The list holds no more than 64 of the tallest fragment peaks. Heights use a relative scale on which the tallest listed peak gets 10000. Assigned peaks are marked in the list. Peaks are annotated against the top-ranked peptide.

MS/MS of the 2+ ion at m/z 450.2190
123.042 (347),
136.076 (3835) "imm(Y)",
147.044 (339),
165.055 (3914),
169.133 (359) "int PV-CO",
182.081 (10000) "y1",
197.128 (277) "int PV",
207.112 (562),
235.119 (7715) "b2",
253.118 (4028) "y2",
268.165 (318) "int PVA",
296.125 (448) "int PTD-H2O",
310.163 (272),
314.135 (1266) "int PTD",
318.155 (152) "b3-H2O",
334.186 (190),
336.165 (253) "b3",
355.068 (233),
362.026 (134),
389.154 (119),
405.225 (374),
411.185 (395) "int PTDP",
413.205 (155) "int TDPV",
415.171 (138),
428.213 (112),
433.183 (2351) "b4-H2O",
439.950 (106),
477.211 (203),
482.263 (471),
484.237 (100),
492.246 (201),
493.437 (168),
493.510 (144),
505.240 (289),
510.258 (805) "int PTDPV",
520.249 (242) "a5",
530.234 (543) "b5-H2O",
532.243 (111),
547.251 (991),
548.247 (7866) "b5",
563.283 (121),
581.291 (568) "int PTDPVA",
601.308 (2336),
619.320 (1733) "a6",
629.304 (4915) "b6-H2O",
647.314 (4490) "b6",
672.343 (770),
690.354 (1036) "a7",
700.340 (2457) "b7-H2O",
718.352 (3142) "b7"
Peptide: HPTDPVAY (prob. 98%)
Calculated mass: 898.4185 Da; Cleavages seen: 5 of 7; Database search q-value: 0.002; Source protein: Phospholipase DDHD1 (DDHD1, Q8NEL9); Residues whose order the peaks leave open: H1-P2, D4-P5

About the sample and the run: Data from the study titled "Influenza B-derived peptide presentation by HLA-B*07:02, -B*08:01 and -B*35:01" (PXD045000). Organism of origin: Homo sapiens. Recorded for this sample: strain: C1R.B*35:01; material: B-lymphoblastoid cells; genotype: transfected with HLA-B*35:01; treatment: uninfected; extract: HLA class I peptides immunopurified with W6/32 antibody; fraction: pool 1. Peptides analyzed as is, no protease digest. Instrument: Q Exactive.